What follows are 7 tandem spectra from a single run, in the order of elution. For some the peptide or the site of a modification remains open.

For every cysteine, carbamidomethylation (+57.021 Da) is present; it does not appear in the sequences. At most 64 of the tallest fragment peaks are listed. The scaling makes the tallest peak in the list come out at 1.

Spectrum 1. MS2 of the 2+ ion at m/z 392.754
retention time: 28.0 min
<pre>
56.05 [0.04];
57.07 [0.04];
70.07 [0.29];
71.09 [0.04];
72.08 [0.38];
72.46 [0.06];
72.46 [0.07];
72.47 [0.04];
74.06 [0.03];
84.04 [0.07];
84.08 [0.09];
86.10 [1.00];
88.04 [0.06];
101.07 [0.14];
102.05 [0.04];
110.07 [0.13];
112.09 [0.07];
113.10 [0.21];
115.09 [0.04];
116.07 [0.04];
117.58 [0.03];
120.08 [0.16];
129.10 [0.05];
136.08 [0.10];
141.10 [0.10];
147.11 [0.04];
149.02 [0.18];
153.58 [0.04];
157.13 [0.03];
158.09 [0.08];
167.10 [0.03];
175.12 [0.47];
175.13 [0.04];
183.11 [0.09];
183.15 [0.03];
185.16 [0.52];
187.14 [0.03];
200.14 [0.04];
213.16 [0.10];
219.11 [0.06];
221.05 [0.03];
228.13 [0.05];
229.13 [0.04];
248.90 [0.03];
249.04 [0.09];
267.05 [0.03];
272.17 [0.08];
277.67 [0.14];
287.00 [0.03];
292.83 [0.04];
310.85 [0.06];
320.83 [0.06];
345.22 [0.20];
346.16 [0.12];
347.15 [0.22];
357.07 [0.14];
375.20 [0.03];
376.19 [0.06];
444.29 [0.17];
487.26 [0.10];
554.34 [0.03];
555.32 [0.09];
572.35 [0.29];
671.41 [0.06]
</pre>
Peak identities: 72.08 (V immonium), 84.04 (Q-NH3 immonium), 86.10 (L/I immonium), 101.07 (Q immonium), 112.09 (R-NH3 immonium), 158.09 (y1-NH3), 175.12 (y1), 185.16 (a2), 200.14 (internal VQ-CO), 213.16 (b2), 228.13 (internal VQ), 345.22 (y3), 444.29 (y4), 555.32 (y5-NH3), 572.35 (y5), 671.41 (y6)
Proposed sequence: LVQVGIR (confidence 0.85)
Mods: none
Elemental formula: C35H65N11O9
Theoretical neutral mass: 783.4967 Da
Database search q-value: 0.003
Protein's organism: Nitrospira moscoviensis

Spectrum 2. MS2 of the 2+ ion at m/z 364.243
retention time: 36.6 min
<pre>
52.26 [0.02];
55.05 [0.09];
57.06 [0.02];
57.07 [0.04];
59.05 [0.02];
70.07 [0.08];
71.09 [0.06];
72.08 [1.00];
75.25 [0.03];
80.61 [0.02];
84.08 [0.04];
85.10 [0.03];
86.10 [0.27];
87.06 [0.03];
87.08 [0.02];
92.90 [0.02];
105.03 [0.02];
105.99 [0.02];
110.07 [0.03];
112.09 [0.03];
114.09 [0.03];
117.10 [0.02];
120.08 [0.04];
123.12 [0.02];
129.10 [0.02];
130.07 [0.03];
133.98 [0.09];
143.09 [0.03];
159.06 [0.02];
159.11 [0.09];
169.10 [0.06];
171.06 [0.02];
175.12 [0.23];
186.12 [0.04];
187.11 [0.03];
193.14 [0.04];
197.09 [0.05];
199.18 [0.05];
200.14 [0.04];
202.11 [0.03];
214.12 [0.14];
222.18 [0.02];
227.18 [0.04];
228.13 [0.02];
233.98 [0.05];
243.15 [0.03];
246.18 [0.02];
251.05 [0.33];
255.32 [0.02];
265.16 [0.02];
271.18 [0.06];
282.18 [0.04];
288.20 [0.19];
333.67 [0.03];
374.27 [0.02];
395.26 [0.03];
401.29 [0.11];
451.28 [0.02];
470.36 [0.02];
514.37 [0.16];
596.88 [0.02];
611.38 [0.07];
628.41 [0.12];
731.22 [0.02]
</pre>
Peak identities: no assignments
Proposed sequence: unknown

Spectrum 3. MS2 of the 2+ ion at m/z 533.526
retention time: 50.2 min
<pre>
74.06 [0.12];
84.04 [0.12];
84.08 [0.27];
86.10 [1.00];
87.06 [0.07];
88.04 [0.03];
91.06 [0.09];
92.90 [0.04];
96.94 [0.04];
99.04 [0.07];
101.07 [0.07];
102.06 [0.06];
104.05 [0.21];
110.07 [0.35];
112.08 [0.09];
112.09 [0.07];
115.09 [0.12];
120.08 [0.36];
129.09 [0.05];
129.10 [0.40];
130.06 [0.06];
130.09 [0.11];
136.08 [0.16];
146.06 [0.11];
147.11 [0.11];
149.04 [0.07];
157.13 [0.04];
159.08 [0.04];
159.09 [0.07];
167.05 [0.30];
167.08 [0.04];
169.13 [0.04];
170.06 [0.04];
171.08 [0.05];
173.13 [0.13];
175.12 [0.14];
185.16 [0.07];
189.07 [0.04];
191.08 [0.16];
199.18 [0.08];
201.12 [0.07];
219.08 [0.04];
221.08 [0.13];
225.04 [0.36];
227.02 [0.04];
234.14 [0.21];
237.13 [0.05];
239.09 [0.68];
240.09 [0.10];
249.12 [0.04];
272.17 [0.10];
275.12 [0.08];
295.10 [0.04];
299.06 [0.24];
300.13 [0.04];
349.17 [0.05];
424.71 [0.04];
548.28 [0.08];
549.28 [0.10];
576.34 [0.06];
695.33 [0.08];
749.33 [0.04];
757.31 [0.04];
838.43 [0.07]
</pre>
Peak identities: no assignments
Proposed sequence: not identified

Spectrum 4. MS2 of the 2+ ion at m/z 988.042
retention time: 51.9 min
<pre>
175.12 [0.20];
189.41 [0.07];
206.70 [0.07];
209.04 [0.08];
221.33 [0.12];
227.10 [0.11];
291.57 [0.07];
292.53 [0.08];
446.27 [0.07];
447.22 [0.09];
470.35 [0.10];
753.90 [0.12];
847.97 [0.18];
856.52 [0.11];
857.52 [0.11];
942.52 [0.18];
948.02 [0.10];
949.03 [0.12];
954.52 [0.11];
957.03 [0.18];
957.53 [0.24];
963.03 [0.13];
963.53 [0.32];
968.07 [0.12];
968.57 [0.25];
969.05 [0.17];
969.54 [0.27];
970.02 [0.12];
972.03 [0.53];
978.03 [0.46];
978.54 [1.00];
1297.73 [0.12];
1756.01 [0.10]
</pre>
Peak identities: no assignments
Proposed sequence: no peptide assigned

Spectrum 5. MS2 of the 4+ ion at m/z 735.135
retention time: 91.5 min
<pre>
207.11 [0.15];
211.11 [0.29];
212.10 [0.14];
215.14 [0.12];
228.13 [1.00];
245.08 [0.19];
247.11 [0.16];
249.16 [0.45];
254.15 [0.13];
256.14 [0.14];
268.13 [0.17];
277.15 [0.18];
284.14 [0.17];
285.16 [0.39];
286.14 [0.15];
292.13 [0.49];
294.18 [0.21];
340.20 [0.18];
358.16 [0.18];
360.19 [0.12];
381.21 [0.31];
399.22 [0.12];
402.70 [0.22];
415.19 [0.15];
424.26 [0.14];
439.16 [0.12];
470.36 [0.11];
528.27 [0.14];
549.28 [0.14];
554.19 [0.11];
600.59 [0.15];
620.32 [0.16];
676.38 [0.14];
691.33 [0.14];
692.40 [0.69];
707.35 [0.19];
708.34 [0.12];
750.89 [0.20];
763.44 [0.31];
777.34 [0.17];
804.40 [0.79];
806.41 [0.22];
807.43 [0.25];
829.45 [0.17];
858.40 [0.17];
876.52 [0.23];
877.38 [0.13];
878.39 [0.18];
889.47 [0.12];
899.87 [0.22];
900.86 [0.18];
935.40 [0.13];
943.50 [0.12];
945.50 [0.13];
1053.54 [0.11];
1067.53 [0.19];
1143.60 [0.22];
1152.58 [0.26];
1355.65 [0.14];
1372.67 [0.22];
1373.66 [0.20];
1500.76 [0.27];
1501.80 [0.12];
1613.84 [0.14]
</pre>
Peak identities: no assignments
Proposed sequence: none found

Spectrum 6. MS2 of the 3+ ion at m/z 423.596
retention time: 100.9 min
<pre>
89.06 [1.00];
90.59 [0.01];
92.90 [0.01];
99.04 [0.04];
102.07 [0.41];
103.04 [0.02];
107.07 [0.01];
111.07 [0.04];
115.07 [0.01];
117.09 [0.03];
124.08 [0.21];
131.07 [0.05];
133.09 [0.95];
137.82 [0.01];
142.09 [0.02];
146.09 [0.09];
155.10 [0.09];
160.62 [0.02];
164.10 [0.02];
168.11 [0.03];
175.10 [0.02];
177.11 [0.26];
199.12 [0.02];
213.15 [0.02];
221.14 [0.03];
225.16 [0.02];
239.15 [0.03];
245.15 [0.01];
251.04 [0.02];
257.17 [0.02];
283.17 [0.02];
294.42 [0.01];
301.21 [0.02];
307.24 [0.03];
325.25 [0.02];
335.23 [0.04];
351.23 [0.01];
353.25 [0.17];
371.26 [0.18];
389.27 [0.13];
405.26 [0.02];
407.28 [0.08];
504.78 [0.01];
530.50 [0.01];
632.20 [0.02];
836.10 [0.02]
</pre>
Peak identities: no assignments
Proposed sequence: VLNRATAAALIR (confidence 0.50)

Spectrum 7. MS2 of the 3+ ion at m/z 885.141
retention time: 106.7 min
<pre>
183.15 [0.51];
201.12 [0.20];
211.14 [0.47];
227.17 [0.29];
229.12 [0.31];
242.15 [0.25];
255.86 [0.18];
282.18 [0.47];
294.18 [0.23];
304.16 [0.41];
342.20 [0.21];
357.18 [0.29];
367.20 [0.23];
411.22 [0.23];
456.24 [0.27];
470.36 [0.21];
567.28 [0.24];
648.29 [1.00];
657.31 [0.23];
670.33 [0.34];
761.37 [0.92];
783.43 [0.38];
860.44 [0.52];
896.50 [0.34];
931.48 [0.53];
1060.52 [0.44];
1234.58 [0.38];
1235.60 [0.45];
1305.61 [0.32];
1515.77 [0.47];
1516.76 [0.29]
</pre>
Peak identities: no assignments
Proposed sequence: no confident match

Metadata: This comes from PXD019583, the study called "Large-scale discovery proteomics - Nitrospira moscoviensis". This sample is of Nitrospira moscoviensis origin. Experimental condition: run type: fraction series; strain: M-1; genome: NZ_CP011801.1; material: cells; medium: NOB mineral salts medium with nitrite; setting: membrane bioreactor, steady state; extract: soluble protein fraction, high pH reversed-phase fractionated; fraction: high pH fraction 6. The digestion used trypsin. The spectra were recorded on Q Exactive.